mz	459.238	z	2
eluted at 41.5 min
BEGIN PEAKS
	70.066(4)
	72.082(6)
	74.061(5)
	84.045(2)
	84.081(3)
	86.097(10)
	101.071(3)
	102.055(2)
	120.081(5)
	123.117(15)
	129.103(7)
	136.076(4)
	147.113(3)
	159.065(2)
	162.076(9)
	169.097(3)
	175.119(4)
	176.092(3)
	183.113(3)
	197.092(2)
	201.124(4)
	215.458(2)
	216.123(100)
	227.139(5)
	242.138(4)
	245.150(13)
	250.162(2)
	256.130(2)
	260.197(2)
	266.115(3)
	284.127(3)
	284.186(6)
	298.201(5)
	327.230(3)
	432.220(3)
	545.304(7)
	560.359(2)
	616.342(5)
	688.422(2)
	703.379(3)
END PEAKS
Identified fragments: 175.119 = y(1) +R, 432.220 = y(3) +QE, 545.304 = y(4) +L, 616.342 = y(5) +A, 703.379 = y(6) +S, 197.092 = b(2)-18, 284.127 = b(3)-18, 74.061 = immonium T, 84.045 = immonium E-18, 86.097 = immonium L/I, 101.071 = immonium Q, 102.055 = immonium E
Matches:
1. (+42.01)-ATSALQER	90%
Mods: acetylation on the N-terminus; Formula: C37H64N12O15; Share of listed intensity explained: 18%; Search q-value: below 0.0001; Protein: Similar to peptide-N(4)-(N-acetyl-beta-glucosaminyl)asparagine amidase (Esi_0151_0004, D8LFP8); Residues whose order the peaks leave open: A1-T2, Q6-E7

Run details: The sample was obtained from Ectocarpus siliculosus. Sample details: strain: Ec32; material: histones from isolated nuclei; extract: acid-extracted histones, SDS-PAGE gel band, protease digest. Protein cleavage by trypsin. Instrument = Q Exactive HF-X; fragmentation = HCD.